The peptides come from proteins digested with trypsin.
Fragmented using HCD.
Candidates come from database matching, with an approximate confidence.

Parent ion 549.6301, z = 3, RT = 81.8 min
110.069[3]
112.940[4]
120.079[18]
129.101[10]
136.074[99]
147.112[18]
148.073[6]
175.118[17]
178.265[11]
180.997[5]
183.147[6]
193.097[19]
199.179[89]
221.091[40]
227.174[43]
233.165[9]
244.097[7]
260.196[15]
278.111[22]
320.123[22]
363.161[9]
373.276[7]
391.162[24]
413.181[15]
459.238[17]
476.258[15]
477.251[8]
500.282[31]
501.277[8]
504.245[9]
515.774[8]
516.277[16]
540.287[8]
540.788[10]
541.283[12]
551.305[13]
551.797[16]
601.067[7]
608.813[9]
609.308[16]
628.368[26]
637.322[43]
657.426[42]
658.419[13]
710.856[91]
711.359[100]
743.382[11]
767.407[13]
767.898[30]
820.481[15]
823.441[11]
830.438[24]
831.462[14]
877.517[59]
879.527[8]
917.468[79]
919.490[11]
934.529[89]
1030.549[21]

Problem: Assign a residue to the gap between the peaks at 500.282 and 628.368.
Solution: Taking the difference yields 128.086, in agreement with lysine (K), residue mass 128.095.

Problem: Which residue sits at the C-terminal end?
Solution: Arginine, written R.

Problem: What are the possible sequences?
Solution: ILFGDAISSDKPIDR (confident, 99%)

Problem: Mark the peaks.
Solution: 120.08 [imm. F], 175.12 [y1], 199.18 [a2], 227.17 [b2], 320.12 [internal-FGD], 391.16 [internal-FGDA], 459.24 [y8^2], 500.28 [y4], 515.77 [y9^2], 551.31 [y10^2], 608.81 [y11^2], 628.37 [y5], 637.32 [y12^2], 710.86 [y13^2], 711.36 [y13^2 M+1], 767.41 [y14^2], 830.44 [y7], 917.47 [y8], 1030.55 [y9]